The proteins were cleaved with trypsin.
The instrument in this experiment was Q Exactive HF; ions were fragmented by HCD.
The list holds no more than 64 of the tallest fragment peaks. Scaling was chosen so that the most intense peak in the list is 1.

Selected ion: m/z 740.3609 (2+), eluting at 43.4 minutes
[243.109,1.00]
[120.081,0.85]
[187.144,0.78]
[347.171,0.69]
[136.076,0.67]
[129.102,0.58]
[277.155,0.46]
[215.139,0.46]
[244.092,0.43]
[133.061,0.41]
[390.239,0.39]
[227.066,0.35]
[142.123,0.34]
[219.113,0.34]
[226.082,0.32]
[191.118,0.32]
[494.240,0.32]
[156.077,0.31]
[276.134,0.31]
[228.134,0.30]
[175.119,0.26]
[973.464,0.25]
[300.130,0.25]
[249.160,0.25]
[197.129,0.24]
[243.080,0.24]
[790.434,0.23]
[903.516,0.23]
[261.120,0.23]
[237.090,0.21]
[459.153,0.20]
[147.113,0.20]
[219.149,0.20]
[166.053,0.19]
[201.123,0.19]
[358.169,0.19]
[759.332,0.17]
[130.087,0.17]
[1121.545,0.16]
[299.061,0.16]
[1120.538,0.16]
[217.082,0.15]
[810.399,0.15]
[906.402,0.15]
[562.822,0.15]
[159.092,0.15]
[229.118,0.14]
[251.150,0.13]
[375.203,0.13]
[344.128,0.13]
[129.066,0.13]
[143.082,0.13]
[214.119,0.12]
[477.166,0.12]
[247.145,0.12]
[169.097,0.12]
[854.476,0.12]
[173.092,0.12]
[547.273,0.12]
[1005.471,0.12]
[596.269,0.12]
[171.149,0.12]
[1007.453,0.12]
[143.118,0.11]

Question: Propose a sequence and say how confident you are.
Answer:
1. ITSEELHYFVQN [0.99]

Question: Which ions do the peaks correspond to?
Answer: 120.081 [F immonium], 133.061 [y1], 136.076 [Y immonium], 187.144 [a2], 197.129 [b2-H2O], 215.139 [b2], 243.109 [y2-H2O], 244.092 [y2-NH3], 261.120 [y2], 375.203 [internal-FVQ], 810.399 [b7], 973.464 [b8], 1120.538 [b9], 1121.545 [b9 iso1]

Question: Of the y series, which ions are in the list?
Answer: y1 and y2.

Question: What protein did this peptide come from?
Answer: Cytochrome b-c1 complex subunit 2, mitochondrial (Uqcrc2, Q9DB77), residues 200 to 211.

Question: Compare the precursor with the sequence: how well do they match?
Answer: theoretical_mz=740.3594; error=+2.1 ppm.